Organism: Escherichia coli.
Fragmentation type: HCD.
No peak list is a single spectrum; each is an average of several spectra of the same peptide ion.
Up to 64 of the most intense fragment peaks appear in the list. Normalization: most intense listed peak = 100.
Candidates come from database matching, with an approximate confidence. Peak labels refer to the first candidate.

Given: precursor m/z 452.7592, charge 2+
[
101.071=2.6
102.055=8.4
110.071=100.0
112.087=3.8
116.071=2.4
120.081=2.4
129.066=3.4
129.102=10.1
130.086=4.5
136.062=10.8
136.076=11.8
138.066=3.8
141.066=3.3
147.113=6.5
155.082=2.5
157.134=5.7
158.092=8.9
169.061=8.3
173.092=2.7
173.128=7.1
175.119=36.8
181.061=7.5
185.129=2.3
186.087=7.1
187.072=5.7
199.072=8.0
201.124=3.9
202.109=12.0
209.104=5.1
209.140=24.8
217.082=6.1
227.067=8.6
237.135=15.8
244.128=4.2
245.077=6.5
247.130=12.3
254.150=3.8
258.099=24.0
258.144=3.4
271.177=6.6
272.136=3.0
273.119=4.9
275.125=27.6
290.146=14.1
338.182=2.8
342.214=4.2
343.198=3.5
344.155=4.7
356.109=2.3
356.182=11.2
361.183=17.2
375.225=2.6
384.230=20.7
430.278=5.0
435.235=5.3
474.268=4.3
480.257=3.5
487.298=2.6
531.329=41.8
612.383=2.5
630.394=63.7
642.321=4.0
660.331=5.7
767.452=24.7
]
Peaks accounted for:
mz,ion
175.119,y1
430.278,y4
531.329,y5
630.394,y6
767.452,y7
384.230,y7++
275.125,b2
158.092,y1-NH3
271.177,y2-NH3
342.214,y3-NH3
612.383,y6-H2O
375.225,y7-H2O++
356.182,b3-H2O
247.130,a2
155.082,internal TA-H2O
157.134,internal AL-CO
173.092,internal TA
173.128,internal VT-CO
185.129,internal AL
201.124,internal VT
209.140,internal HV-CO
237.135,internal HV
244.128,internal TAA
338.182,internal HVT
343.198,internal VTAA
110.071,immonium H
112.087,immonium R-NH3
Rank 1: HHVTAALR
Probability correct: 99%
Chemical formula: C39H65N15O10 | Calculated mass: 903.5039 Da | Share of listed intensity explained: 64% | Protein: Protein translocase subunit SecA (secA, P10408) | Position in protein: 308-315 | Protein's organism: Escherichia coli